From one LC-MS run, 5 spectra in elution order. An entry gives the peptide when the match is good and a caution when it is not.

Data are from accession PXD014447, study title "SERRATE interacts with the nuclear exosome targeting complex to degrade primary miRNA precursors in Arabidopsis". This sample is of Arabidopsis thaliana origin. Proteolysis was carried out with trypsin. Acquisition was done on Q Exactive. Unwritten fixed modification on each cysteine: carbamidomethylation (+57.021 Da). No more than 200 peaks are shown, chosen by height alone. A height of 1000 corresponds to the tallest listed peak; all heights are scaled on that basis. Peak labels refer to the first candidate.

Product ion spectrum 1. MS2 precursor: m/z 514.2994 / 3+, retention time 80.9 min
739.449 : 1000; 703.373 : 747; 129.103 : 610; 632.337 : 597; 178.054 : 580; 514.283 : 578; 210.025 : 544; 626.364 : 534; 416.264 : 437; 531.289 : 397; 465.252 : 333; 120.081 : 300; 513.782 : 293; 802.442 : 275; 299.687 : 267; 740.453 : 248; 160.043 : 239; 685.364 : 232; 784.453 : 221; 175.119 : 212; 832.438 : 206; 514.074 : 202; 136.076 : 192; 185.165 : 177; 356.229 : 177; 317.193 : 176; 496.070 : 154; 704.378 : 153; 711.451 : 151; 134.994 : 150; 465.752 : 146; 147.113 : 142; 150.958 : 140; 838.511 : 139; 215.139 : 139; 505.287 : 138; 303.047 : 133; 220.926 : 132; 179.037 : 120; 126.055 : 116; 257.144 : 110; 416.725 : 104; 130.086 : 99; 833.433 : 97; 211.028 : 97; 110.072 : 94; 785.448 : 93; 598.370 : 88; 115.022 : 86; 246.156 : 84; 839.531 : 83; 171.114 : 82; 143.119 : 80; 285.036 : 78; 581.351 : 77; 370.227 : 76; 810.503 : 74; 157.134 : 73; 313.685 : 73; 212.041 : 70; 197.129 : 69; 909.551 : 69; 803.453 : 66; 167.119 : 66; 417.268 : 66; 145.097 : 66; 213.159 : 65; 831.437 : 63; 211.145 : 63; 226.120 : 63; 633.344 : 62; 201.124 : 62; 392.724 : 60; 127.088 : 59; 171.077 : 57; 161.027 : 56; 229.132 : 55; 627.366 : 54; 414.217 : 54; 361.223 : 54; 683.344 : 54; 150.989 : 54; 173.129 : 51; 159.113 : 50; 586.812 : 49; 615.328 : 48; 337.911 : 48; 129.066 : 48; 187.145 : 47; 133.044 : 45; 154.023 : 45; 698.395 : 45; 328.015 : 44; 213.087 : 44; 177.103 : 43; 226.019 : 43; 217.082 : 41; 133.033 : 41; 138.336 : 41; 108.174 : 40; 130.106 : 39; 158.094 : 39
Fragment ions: b3++ = 158.09 | y1 = 175.12 | y2-NH3 = 229.13 | y2 = 246.16 | b5++ = 257.14 | b6++ = 313.69 | y3 = 317.19 | b7-H2O++ = 361.22 | b7++ = 370.23 | y8-H2O++ = 392.72 | y4 = 416.26 | y4 13C = 417.27 | y5 = 531.29 | a6 = 598.37 | b6 = 626.36 | b6 13C = 627.37 | y6 = 632.34 | y6 13C = 633.34 | y7-H2O = 685.36 | y7 = 703.37 | y7 13C = 704.38 | a7 = 711.45 | b7 = 739.45 | b7 13C = 740.45 | y8 = 802.44 | b8 = 838.51 | b9 = 909.55
Likeliest peptide: TGRTPILVATDVAAR (very high)
Calculated mass: 1539.8733 Da | Precursor error: +2.0 ppm | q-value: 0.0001

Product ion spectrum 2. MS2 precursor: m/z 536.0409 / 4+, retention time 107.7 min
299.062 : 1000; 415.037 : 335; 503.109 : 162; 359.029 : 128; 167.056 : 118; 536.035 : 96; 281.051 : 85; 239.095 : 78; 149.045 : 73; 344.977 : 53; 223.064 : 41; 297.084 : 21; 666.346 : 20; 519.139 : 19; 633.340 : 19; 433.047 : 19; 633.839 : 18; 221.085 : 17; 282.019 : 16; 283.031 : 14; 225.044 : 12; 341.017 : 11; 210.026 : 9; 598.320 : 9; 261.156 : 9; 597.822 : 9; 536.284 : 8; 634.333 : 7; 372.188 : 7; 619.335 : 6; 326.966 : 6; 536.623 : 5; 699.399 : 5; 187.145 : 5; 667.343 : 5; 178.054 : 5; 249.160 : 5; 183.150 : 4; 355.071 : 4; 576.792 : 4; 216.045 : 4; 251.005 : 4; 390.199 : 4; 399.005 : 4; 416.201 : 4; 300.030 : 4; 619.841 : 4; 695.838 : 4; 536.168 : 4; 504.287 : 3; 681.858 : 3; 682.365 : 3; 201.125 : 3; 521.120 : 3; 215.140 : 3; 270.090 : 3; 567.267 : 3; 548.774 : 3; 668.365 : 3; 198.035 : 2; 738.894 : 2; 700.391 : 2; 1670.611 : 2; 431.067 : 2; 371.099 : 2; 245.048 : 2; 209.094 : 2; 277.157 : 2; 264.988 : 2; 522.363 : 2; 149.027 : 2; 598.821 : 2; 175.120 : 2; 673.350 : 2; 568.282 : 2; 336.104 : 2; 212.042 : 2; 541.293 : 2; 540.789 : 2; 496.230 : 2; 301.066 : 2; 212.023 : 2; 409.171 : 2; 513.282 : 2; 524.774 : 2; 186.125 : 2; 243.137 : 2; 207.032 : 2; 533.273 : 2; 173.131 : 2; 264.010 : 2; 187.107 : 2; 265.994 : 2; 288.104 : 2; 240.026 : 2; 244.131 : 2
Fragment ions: a2 = 173.13 | b2 = 201.13 | y4-H2O++ = 243.14 | y2-NH3 = 244.13 | y2 = 261.16 | y3-H2O = 372.19 | y3 = 390.20 | b9++ = 540.79 | b9++ 13C = 541.29 | b10++ = 597.82 | b10++ 13C = 598.32 | b10++ 13C2 = 598.82 | b11++ = 633.34 | b11++ 13C = 633.84 | y5 = 666.35 | y11++ = 673.35 | b12++ = 681.86 | b12++ 13C = 682.37 | b6 = 699.40
Likeliest peptide: LSQEKIPHFNAPIYLENK (low)

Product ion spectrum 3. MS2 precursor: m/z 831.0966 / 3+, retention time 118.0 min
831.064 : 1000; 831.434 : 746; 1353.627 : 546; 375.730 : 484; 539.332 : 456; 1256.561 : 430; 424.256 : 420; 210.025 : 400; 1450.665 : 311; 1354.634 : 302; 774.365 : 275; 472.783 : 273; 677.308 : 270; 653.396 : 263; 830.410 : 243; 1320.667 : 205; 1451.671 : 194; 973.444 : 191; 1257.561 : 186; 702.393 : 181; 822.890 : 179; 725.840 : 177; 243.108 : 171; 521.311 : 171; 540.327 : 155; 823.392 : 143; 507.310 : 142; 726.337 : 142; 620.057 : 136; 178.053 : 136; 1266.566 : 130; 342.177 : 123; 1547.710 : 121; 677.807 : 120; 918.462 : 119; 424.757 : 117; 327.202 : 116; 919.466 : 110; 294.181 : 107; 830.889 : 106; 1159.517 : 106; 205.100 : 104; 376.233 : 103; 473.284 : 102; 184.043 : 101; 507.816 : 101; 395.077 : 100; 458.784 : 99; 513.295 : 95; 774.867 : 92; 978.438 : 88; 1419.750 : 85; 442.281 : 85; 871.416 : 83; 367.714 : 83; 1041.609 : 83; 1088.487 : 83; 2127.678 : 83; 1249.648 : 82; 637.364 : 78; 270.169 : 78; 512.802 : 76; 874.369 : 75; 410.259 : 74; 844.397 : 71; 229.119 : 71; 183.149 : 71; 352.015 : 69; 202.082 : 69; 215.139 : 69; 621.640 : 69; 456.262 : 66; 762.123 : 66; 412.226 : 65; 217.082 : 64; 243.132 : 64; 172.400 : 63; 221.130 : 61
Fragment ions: internal-SN = 202.08 | y2 = 294.18 | b6++ = 327.20 | b7++ = 375.73 | b7++ 13C = 376.23 | b8++ = 424.26 | b8++ 13C = 424.76 | b9++ = 472.78 | b9++ 13C = 473.28 | b10-NH3++ = 512.80 | b10++ = 521.31 | b6 = 653.40 | y13++ = 677.31 | y13++ 13C = 677.81 | y14++ = 725.84 | y14++ 13C = 726.34 | y15++ = 774.37 | y15++ 13C = 774.87 | y16++ = 822.89 | y16++ 13C = 823.39 | y17++ = 871.42 | y9 = 973.44 | b10 = 1041.61 | y11 = 1159.52 | y12 = 1256.56 | y12 13C = 1257.56 | y13 = 1353.63 | y13 13C = 1354.63 | y14 = 1450.67 | y14 13C = 1451.67 | y15 = 1547.71
Likeliest peptide: LKSNPLPPPPPPPADGSGMEFAFK (high)
Calculated mass: 2490.2617 Da | Precursor error: +2.5 ppm | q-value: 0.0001

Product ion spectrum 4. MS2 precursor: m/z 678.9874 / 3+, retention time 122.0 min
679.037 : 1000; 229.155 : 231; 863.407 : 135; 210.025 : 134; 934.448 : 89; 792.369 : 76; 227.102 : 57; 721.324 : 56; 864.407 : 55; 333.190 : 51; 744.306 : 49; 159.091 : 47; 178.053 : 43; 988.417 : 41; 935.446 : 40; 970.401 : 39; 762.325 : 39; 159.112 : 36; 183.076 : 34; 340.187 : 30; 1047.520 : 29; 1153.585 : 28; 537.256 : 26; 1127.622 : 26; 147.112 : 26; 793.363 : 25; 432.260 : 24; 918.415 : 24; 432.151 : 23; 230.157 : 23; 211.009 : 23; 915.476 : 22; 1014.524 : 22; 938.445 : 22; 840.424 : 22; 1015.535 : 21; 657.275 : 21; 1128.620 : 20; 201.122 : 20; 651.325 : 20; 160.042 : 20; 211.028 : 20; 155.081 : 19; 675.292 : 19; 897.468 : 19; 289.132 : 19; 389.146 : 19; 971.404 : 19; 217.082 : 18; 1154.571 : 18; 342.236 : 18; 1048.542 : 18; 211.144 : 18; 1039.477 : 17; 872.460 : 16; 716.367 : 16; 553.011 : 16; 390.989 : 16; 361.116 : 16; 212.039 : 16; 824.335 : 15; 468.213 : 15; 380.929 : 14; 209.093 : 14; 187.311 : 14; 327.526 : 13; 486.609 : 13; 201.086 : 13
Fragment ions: y1 = 147.11 | immonium W = 159.09 | b2-H2O = 183.08 | b2 = 201.09 | internal-PE-H2O = 209.09 | internal-PE = 227.10 | internal-CK = 289.13 | y2 = 333.19 | internal-PEL = 340.19 | b3 = 361.12 | internal-CEV = 389.15 | internal-AACE = 432.15 | y3 = 432.26 | b5-H2O = 657.28 | b5 = 675.29 | y5 = 721.32 | b6-H2O = 744.31 | b6 = 762.33 | y6 = 792.37 | y7 = 863.41 | y7 13C = 864.41 | y8 = 934.45 | y8 13C = 935.45 | b8-H2O = 970.40 | b8-H2O 13C = 971.40 | b8 = 988.42 | y9 = 1047.52
Likeliest peptide: EACKWSPELAAACEVWK (very high)
Calculated mass: 2033.9339 Da | Precursor error: +3.2 ppm | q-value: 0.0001 | Species: Arabidopsis thaliana

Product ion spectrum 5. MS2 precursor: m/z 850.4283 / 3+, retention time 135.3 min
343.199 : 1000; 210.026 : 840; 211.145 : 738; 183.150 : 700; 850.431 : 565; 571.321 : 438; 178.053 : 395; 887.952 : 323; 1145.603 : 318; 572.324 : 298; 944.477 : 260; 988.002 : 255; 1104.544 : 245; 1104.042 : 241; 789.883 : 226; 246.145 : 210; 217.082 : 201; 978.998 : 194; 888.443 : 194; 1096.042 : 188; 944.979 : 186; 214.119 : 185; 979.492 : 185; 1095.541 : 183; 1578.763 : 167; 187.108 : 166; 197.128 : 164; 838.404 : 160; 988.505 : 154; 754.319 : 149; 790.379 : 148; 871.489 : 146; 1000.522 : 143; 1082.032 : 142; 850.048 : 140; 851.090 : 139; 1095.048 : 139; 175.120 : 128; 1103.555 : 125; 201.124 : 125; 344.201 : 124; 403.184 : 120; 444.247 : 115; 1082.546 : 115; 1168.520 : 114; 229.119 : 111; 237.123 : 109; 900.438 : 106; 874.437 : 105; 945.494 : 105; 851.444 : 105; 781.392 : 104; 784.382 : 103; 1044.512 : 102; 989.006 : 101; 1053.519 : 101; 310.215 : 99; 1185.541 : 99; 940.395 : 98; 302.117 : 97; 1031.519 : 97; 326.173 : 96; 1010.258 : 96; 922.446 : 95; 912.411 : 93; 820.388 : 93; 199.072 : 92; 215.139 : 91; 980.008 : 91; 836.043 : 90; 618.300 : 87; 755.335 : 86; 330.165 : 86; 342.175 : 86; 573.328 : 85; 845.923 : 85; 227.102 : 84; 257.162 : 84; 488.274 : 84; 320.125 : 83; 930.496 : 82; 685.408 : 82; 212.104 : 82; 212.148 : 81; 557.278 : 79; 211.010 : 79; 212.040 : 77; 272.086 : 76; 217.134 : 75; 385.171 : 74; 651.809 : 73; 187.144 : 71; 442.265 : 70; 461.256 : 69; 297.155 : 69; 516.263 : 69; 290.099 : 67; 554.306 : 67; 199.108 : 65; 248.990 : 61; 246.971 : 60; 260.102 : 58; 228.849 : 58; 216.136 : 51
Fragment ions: b3 = 214.12 | y2-NH3 = 229.12 | y2 = 246.15 | internal-PVL = 310.22 | y3-NH3 = 326.17 | b5 = 342.18 | y3 = 343.20 | y3 13C = 344.20 | y4 = 444.25 | b11++ = 516.26 | y5-H2O = 557.28 | b7 = 618.30 | b15++ = 789.88 | b15++ 13C = 790.38 | b16++ = 838.40 | parent+++ = 850.43 | b17++ = 887.95 | b18++ = 944.48 | b18++ 13C = 944.98 | b19-H2O++ = 979.00 | b19-H2O++ 13C = 979.49 | b19++ = 988.00 | b19++ 13C = 988.51 | b19++ 13C2 = 989.01 | b11 = 1031.52 | b20-H2O++ = 1044.51 | b20++ = 1053.52 | b21-H2O++ = 1095.05 | b21-H2O++ 13C = 1095.54 | b21-H2O++ 13C2 = 1096.04 | b21++ = 1104.04 | b21++ 13C = 1104.54 | b15 = 1578.76
Likeliest peptide: AAAAGFEKGIDRDFEPVLSMTPLN (very high)
Calculated mass: 2548.2632 Da | Precursor error: -0.0 ppm | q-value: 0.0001 | Species: Arabidopsis thaliana